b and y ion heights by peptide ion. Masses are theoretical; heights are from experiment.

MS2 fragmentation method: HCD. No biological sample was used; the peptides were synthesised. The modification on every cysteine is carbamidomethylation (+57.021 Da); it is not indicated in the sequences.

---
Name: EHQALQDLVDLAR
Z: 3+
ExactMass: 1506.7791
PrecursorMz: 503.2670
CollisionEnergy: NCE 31
mzs: [175.119, 246.156, 267.109, 287.171, 290.148, 354.177, 359.240, 395.167, 411.691, 466.204, 474.267, 573.336, 579.289, 686.420, 707.347, 801.446, 822.374, 929.505, 935.458]
intensities: [12, 7, 11, 3, 2, 4, 39, 16, 10, 35, 100, 98, 33, 19, 7, 33, 46, 2, 11]
annotation: ["y1", "y2", "b2", "y5^2", "b5^2", "b6^2", "y3", "b3", "b7^2", "b4", "y4", "y5", "b5", "y6", "b6", "y7", "b7", "y8", "b8"]

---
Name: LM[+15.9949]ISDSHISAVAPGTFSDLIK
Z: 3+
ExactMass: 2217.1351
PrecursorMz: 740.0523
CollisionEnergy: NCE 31
mzs: [147.113, 260.197, 261.127, 373.281, 374.211, 400.684, 457.226, 461.243, 488.308, 489.269, 500.742, 524.787, 536.261, 575.340, 576.270, 585.795, 663.302, 722.408, 778.428, 800.361, 821.944, 823.456, 880.477, 913.445, 922.973, 977.530, 979.515, 1000.477, 1048.567, 1053.033, 1071.514, 1147.636, 1170.582, 1218.673, 1241.620, 1305.705, 1418.789]
intensities: [16, 9, 62, 9, 10, 19, 8, 4, 6, 66, 19, 7, 26, 13, 2, 6, 3, 12, 1, 12, 1, 13, 30, 10, 3, 100, 18, 5, 28, 1, 17, 7, 11, 6, 14, 17, 3]
annotation: ["y1", "y2", "b2", "y3", "b3", "b7^2", "b8^2", "b4", "y4", "y9^2", "b9^2", "y10^2", "b10^2", "y5", "b5", "b11^2", "b6", "y6", "y15^2", "b7", "y16^2", "y7", "y8", "b8", "y18^2", "y9", "y19^2", "b9", "y10", "y20^2", "b10", "y11", "b11", "y12", "b12", "y13", "y14"]

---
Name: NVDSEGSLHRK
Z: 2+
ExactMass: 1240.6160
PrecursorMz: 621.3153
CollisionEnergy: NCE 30
mzs: [147.113, 214.119, 303.214, 329.146, 440.273, 457.246, 514.760, 548.263, 553.357, 564.294, 640.389, 697.410, 826.453, 913.485, 1028.512]
intensities: [17, 39, 11, 17, 11, 22, 39, 6, 11, 22, 6, 33, 17, 39, 100]
annotation: ["y1", "b2", "y2", "b3", "y3", "y8^2", "y9^2", "b10^2", "y4", "y10^2", "y5", "y6", "y7", "y8", "y9"]

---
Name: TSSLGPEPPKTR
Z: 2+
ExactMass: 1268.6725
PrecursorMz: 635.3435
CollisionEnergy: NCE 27
mzs: [175.119, 189.087, 276.119, 276.167, 389.203, 412.735, 441.246, 446.225, 497.788, 501.314, 541.304, 584.820, 598.367, 672.320, 727.410, 824.462, 881.484, 994.568, 1081.600, 1095.568]
intensities: [5, 8, 20, 4, 5, 24, 55, 11, 29, 5, 53, 14, 82, 10, 4, 90, 100, 10, 9, 2]
annotation: ["y1", "b2", "b3", "y2", "b4", "y7^2", "y8^2", "b5", "y9^2", "y4", "y10^2", "y11^2", "y5", "b7", "y6", "y7", "y8", "y9", "y10", "b11"]

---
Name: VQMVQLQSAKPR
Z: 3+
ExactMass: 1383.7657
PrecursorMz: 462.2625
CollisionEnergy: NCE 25
mzs: [175.119, 228.134, 272.172, 279.672, 359.175, 400.243, 400.267, 464.272, 471.304, 513.806, 558.336, 579.327, 643.356, 686.394, 799.478, 927.537, 1026.605]
intensities: [1, 31, 6, 1, 10, 4, 1, 17, 3, 23, 10, 100, 15, 10, 9, 6, 2]
annotation: ["y1", "b2", "y2", "y5^2", "b3", "y7^2", "y3", "y8^2", "y4", "y9^2", "y5", "y10^2", "y11^2", "y6", "y7", "y8", "y9"]

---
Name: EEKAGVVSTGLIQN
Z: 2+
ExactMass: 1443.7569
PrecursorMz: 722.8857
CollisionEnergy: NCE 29
mzs: [133.061, 261.119, 374.203, 387.187, 458.225, 479.746, 536.288, 614.314, 713.383, 732.389, 800.415, 958.484, 1071.568, 1184.652]
intensities: [19, 100, 25, 10, 10, 13, 20, 19, 38, 11, 12, 36, 94, 41]
annotation: ["y1", "y2", "y3", "b3", "b4", "b10^2", "b11^2", "b6", "b7", "y7", "b8", "b10", "b11", "b12"]

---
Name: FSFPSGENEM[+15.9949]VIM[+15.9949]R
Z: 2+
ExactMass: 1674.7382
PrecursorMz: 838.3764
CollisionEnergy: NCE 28
mzs: [175.119, 235.108, 322.154, 435.238, 534.307, 599.266, 647.792, 681.342, 721.326, 810.385, 924.428, 1053.470, 1110.492, 1197.524, 1294.577]
intensities: [3, 5, 5, 5, 2, 1, 100, 4, 33, 3, 6, 2, 7, 7, 21]
annotation: ["y1", "b2", "y2", "y3", "y4", "y10^2", "y11^2", "y5", "y12^2", "y6", "y7", "y8", "y9", "y10", "y11"]

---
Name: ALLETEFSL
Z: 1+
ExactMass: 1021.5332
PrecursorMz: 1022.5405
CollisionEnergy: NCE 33
mzs: [132.102, 185.128, 219.134, 298.213, 366.202, 427.255, 495.245, 528.303, 596.293, 657.345, 804.414, 891.446]
intensities: [3, 100, 26, 79, 18, 38, 1, 26, 5, 20, 3, 2]
annotation: ["y1", "b2", "y2", "b3", "y3", "b4", "y4", "b5", "y5", "b6", "b7", "b8"]

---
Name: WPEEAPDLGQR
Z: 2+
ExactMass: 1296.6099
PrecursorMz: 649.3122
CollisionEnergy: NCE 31
mzs: [175.119, 284.139, 343.185, 360.199, 378.704, 413.182, 473.283, 542.225, 556.273, 588.310, 613.262, 685.363, 756.400, 825.341, 885.442, 1014.485, 1111.538]
intensities: [4, 8, 10, 8, 2, 9, 42, 5, 68, 5, 5, 100, 45, 4, 49, 44, 59]
annotation: ["y1", "b2", "y6^2", "y3", "y7^2", "b3", "y4", "b4", "y10^2", "y5", "b5", "y6", "y7", "b7", "y8", "y9", "y10"]

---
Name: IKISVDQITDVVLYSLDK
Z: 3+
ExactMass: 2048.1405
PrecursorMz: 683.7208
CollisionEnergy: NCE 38
mzs: [147.113, 242.186, 262.140, 328.703, 355.270, 375.224, 392.732, 442.302, 449.274, 462.256, 499.798, 541.371, 557.311, 625.319, 656.398, 738.403, 784.456, 837.472, 897.540, 936.540, 998.588, 1051.567, 1113.615, 1152.615, 1212.683, 1311.752]
intensities: [31, 32, 70, 4, 14, 34, 6, 5, 3, 89, 3, 11, 7, 100, 26, 90, 53, 62, 16, 14, 3, 23, 27, 23, 8, 2]
annotation: ["y1", "b2", "y2", "b6^2", "b3", "y3", "b7^2", "b4", "b8^2", "y4", "b9^2", "b5", "b10^2", "y5", "b6", "y6", "b7", "y7", "b8", "y8", "b9", "y9", "b10", "y10", "b11", "b12"]